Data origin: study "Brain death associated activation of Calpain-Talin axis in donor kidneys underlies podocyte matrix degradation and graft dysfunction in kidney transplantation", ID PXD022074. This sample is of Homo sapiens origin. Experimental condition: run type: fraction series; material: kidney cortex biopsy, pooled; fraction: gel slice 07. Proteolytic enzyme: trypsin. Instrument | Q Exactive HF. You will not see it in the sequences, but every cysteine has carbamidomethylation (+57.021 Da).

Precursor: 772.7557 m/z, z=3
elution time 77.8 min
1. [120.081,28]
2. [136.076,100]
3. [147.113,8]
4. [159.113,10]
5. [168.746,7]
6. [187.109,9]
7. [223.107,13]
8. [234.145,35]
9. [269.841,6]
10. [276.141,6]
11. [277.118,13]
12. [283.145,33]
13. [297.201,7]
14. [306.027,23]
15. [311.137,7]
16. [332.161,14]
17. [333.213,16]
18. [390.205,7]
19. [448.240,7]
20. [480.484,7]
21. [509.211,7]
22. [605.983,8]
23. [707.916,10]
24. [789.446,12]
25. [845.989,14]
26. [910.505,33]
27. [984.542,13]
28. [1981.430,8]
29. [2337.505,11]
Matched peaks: [(147.113, "y1 +K"), (234.145, "y2 +S"), (333.213, "y3 +V"), (448.240, "y4 +D"), (707.916, "y12²⁺"), (845.989, "y14²⁺ +IY"), (910.505, "y15²⁺ +E"), (187.109, "b2 +VS"), (332.161, "b3-H2O"), (159.113, "a2"), (277.118, "int FE"), (283.145, "int YF-CO"), (311.137, "int YF"), (120.081, "F immonium"), (136.076, "Y immonium")]
Sequences that fit:
1. VSYFEIYLDKIRDLLDVSK: secure
PTMs: none | Elemental formula: C108H170N24O32 | Calculated mass: 2315.2413 Da | Share of listed intensity explained: 71% | Cleavages seen: 8 of 18 | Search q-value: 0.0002 | Order not fixed by the main ion series: V1-S2, Y3-F4, I6-Y7, L8-L15